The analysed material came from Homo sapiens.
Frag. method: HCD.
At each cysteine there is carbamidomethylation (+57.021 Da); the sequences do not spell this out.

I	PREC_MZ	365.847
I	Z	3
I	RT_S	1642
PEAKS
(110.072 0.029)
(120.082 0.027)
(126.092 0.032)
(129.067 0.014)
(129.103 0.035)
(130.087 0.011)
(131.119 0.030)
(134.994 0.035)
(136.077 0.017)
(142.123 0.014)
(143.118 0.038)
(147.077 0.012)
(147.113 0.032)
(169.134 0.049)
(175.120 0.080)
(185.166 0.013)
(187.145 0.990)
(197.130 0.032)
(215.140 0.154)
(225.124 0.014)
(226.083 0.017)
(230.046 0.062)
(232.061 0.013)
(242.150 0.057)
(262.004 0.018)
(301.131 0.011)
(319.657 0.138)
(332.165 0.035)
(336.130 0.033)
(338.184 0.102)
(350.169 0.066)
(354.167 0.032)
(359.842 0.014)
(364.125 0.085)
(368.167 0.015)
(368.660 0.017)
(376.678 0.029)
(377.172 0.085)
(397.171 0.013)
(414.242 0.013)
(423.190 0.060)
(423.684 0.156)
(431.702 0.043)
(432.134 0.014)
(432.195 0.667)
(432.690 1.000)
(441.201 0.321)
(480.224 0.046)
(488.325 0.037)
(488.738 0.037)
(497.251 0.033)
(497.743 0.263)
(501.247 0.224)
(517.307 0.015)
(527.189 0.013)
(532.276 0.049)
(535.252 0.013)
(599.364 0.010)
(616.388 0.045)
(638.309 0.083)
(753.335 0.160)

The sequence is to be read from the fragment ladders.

For the precursor at m/z 365.847 in charge state 3+, the neutral mass is 1094.519 Da.

The y series goes from the C-terminus, and its starting value is water plus a proton (19.018):
y1 175.120: +156.102 = R
y2 338.184: +163.064 = Y
y3 501.247: +163.063 = Y
y4 638.309: +137.062 = H
y5 753.335: +115.026 = perhaps D
From the final y ion to the whole peptide (MH+): 342.19 = possibly R + W (order not shown)

So far the sequence reads <342.19><115.026>HYYR, with masses in place of the unread parts.

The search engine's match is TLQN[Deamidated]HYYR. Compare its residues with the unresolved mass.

342.19 Da is TLQ, whose residues add up to 342.190.
115.026 Da is N[Deamidated], whose residues add up to 115.027.
The peptide's calculated mass is 1094.515 Da.

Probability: 0.98
Fragment matches: 110.072 (Imm-H), 136.077 (Imm-Y), 175.120 (y1), 187.145 (a2), 197.130 (b2-18), 215.140 (b2), 242.150 (LQ internal), 301.131 (HY internal), 319.657 (y4(2+)), 332.165 (y7(3+)), 338.184 (y2), 359.842 (parent-18(3+)), 368.660 (y5-17(2+)), 377.172 (y5(2+)), 432.690 (y6-17(2+)), 441.201 (y6(2+)), 497.743 (y7(2+)), 501.247 (y3), 638.309 (y4), 753.335 (y5)